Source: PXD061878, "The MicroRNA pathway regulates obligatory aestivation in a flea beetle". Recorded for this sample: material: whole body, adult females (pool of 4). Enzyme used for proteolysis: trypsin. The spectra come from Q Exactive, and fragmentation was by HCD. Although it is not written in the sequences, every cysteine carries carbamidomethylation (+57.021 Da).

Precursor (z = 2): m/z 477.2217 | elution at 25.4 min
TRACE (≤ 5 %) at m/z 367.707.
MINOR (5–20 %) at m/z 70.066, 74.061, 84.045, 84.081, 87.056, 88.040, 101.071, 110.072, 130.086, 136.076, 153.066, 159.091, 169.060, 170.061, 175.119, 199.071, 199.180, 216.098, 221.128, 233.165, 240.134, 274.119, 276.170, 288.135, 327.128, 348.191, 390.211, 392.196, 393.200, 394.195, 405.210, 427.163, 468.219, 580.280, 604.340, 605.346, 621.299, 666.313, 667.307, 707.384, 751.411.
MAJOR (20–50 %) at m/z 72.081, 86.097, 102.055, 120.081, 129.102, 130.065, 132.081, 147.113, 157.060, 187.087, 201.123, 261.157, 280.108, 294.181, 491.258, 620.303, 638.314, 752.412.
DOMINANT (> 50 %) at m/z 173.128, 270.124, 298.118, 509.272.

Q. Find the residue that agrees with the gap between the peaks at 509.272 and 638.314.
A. A difference of 129.042 is observed; it matches glutamate (E), residue mass 129.043.

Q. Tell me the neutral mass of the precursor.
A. 952.429 Da, where the mass equals 2 times (m/z − 1.00728).

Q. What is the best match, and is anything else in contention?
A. EWESQFK [confident]

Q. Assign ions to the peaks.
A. 84.05 is imm. E-H2O, 84.08 is imm. K-NH3, 101.07 is imm. Q, 102.06 is a1, 120.08 is imm. F, 129.10 is y1-H2O, 130.09 is y1-NH3, 147.11 is y1, 159.09 is imm. W, 276.17 is y2-H2O, 288.14 is a2, 294.18 is y2, 298.12 is b2-H2O, 405.21 is y3-NH3, 427.16 is b3-H2O, 468.22 is precursor-H2O++, 491.26 is y4-H2O, 509.27 is y4, 620.30 is y5-H2O, 621.30 is y5-NH3, 638.31 is y5

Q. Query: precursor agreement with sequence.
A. Taking 477.2218 as the calculated m/z, the error equals -0.2 ppm.